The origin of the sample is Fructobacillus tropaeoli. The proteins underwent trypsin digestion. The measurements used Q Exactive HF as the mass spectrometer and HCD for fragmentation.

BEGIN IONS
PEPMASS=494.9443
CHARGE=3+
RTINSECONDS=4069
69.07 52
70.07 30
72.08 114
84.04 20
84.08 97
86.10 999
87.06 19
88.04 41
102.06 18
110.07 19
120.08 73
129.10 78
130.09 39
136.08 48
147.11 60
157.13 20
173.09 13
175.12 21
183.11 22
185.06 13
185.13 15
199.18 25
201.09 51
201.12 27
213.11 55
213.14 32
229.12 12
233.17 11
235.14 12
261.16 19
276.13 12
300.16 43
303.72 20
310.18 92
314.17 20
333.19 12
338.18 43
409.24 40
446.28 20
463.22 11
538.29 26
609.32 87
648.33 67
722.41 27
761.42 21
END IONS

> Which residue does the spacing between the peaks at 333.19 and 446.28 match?
The difference is 113.09, which corresponds to leucine or isoleucine (L/I), residue mass 113.08.

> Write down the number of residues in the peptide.
It contains 13 residues.

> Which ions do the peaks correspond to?
y1: 147.11
y2: 310.18
y3: 409.24
y4: 538.29
y5: 609.32
y6: 722.41
b3: 333.19
b4: 446.28
b6: 648.33
b7: 761.42
y1-H2O: 129.10
y1-NH3: 130.09
internal IA-CO: 157.13
internal AE-CO: 173.09
internal LS-H2O: 183.11
internal IA: 185.13
internal AE: 201.09
internal LS: 201.12
internal DI: 229.12
internal FL-CO: 233.17
internal FL: 261.16
internal AEV: 300.16
internal IAE: 314.17
internal FLSD: 463.22
Imm-V: 72.08
Imm-E-H2O: 84.04
Imm-K-NH3: 84.08
Imm-L/I: 86.10
Imm-D: 88.04
Imm-E: 102.06
Imm-F: 120.08
Imm-Y: 136.08

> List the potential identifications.
KGFLSDIIAEVYK [0.99]

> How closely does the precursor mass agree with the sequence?
Theory gives m/z 494.9449; the error is then -1.3 ppm.

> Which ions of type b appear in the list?
b3, b4, b6 and b7.